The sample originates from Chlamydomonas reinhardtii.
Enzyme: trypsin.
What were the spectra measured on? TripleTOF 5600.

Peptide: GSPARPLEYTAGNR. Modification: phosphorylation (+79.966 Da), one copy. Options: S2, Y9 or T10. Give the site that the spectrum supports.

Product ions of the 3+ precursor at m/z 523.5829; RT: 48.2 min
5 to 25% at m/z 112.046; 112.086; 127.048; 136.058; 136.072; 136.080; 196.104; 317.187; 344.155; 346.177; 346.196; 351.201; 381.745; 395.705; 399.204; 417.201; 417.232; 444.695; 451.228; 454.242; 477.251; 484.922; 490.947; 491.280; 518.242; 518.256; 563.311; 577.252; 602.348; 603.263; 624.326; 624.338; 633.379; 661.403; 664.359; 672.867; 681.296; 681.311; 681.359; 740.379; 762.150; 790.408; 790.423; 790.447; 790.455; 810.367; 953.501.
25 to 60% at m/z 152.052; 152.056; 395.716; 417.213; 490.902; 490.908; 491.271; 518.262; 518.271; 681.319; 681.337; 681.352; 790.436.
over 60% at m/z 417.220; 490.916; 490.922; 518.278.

S2 carries the modification: GS(ph)PARPLEYTAGNR. The fragment evidence, b8++ at 444.695, y12++ at 672.867 and y6 at 681.337, agrees with S2 but not with Y9. The fragment evidence, y5 at 518.271, y12++ at 672.867 and y6 at 681.337, agrees with S2 but not with T10.

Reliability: 0.99
Peak labels: 346.177 (y3), 417.220 (y4), 518.271 (y5), 681.337 (y6), 810.367 (y7), 624.326 (y11++), 672.867 (y12++), 444.695 (b8++), 790.423 (b8-H3PO4), 395.716 (b8-H3PO4++), 953.501 (b9-H3PO4), 477.251 (b9-H3PO4++), 603.263 (b11-H2O++), 490.922 (precursor-H3PO4+++), 344.155 (int TAGN), 112.086 (imm(R-NH3))